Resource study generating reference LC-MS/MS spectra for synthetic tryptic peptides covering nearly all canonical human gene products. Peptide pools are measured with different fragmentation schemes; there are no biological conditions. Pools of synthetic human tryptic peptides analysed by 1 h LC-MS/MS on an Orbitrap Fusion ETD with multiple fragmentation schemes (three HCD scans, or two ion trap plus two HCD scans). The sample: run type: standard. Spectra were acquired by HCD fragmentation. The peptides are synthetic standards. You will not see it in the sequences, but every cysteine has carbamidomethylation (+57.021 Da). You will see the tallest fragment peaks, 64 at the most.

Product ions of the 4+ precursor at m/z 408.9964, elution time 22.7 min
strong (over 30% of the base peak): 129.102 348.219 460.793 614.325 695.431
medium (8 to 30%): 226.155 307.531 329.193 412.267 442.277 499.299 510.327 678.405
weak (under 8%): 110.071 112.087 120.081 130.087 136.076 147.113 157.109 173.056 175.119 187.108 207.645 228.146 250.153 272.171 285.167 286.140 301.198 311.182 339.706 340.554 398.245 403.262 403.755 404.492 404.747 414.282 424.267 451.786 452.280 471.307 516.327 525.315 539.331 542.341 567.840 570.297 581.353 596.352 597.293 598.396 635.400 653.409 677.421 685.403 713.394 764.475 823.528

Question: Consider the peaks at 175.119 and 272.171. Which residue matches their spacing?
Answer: Subtraction gives 97.052, which matches the residue mass of proline (P) (97.053).

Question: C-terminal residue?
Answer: R, arginine.

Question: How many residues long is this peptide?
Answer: Number of residues: 15.

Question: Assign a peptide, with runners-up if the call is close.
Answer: RATLGDVPKPGLRPR
Confidence: 0.99

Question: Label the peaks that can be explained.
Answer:
614.325,b6
460.793,y8(2+)
348.219,y6(2+)
695.431,y6
412.267,y7(2+)
307.531,y8(3+)
329.193,b3
226.155,int PK
499.299,b5
678.405,y6-17
510.327,y9(2+)
442.277,b4
339.706,y6-17(2+)
596.352,y11(2+)
597.293,b6-17
713.394,b7
173.056,int GD
452.280,y8-17(2+)
272.171,y2
175.119,y1
414.282,a4
581.353,y5-17
228.146,b2
403.755,y7-17(2+)
567.840,y10(2+)
311.182,b3-18
301.198,a3
424.267,b4-18
340.554,y9(3+)
157.109,y1-18
250.153,b5(2+)
471.307,a5
404.747,p-18(4+) isotope
404.492,p-18(4+)
112.087,Imm-R-17
685.403,a7
286.140,int LGD
823.528,y7

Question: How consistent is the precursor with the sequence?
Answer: The calculated m/z equals 408.9969; accordingly, the error equals -1.1 ppm.

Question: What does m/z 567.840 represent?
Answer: Peak at m/z 567.840, assigned y10(2+): the last 10 residues (DVPKPGLRPR), charge 2+.

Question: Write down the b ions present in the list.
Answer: b2, b3, b4, b5, b6 and b7.

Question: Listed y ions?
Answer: y1, y2, y6, y7, y8, y9, y10 and y11.